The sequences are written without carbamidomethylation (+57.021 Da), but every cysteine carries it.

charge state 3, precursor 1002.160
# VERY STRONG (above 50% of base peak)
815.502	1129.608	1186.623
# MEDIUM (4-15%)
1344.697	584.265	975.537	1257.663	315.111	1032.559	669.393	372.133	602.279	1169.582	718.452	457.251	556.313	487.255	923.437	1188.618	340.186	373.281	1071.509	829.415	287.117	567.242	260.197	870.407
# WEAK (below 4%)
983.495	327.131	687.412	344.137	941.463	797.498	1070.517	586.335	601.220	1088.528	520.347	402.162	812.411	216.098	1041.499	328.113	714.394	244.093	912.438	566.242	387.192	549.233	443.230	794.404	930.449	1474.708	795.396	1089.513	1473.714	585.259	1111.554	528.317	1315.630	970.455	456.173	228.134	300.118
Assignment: SIGENTPIEFVQDTESAGPGCPPTFLLK (0.99)
Molecular formula: C133H206N32O45S
Theoretical neutral mass: 3003.4536 Da
Bond coverage: 18 of 27
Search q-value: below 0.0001
From protein: ADP-ribosylation factor GTPase-activating protein (SMACR_00610, A0A8S8ZLM3)
Location: 55-82
Organism: Sordaria macrospora
Order not fixed by the main ion series: S1-E4, N5-T6, P7-I8, V11-Q12, D13-T14, P23-T24, L27-K28
Annotation:
* 216.10 = NT internal
* 228.13 = VQ internal
* 244.09 = EN internal
* 260.20 = y2
* 315.11 = PGC internal
* 340.19 = PIE internal
* 372.13 = GPGC internal
* 373.28 = y3
* 387.19 = b4
* 402.16 = GENT internal
* 443.23 = PPTF internal
* 487.26 = PIEF internal
* 520.35 = y4
* 556.31 = y10-H2O++
* 584.27 = b6-H2O
* 585.26 = b6-NH3
* 602.28 = b6
* 669.39 = PPTFLL internal
* 718.45 = y6
* 794.40 = b8-H2O
* 795.40 = b8-NH3
* 797.50 = y7-H2O
* 812.41 = b8
* 815.50 = y7
* 923.44 = b9-H2O
* 941.46 = b9
* 975.54 = y8
* 1032.56 = y9
* 1070.52 = b10-H2O
* 1071.51 = b10-NH3
* 1088.53 = b10
* 1129.61 = y10
* 1169.58 = b11-H2O
* 1186.62 = y11
* 1257.66 = y12
* 1315.63 = b12
* 1344.70 = y13
* 1473.71 = y14
* 1474.71 = y14 isotope

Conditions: The sample material stems from Sordaria macrospora. Sample details: strain: R19027 (wild type); genotype: wild type; genome: PRJNA391581; material: mycelium; time: 7 days; medium: BMM liquid medium; method: trypsin digestion, pH 8. Enzyme used for proteolysis: trypsin.